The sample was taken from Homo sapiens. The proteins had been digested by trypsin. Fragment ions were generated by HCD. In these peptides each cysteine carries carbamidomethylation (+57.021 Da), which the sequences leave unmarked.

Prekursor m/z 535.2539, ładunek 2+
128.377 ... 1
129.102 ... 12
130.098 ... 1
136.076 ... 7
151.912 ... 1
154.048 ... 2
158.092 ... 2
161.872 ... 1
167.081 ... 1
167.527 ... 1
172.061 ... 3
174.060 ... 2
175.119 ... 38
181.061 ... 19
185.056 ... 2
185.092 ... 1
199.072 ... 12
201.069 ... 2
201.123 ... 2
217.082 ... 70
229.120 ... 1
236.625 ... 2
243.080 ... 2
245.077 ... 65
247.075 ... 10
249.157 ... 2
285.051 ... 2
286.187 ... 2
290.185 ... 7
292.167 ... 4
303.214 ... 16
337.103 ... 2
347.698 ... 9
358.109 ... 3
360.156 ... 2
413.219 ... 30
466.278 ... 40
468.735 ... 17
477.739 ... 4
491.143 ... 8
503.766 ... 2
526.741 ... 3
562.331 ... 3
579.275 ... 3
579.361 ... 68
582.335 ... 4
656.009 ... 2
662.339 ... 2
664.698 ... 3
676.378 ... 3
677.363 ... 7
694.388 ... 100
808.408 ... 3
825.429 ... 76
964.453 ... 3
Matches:
1) DEMDLYKR - 0.99
Chemical formula: C45H72N12O16S
Theoretical neutral mass: 1068.4910 Da
Explained intensity: 87%
Bond coverage: 7 of 7
Protein match: Rab11 family-interacting protein 4 (RAB11FIP4, Q86YS3)
Residues: 470-477
Species: Homo sapiens
Order taken from the database: none
Interpreted peaks:
136.076	Y immonium
158.092	y1-17
175.119	y1
201.123	int(DL-28)
217.082	a2
229.120	int(DL)
245.077	b2
247.075	int(MD)
286.187	y2-17
290.185	y4^2+
292.167	int(YK)
303.214	y2
347.698	y5^2+
358.109	b3-18
360.156	int(MDL)
413.219	y6^2+
466.278	y3
468.735	y7-18^2+
477.739	y7^2+
491.143	b4
526.741	precursor-17^2+
562.331	y4-17
579.361	y4
676.378	y5-18
677.363	y5-17
694.388	y5
808.408	y6-17
825.429	y6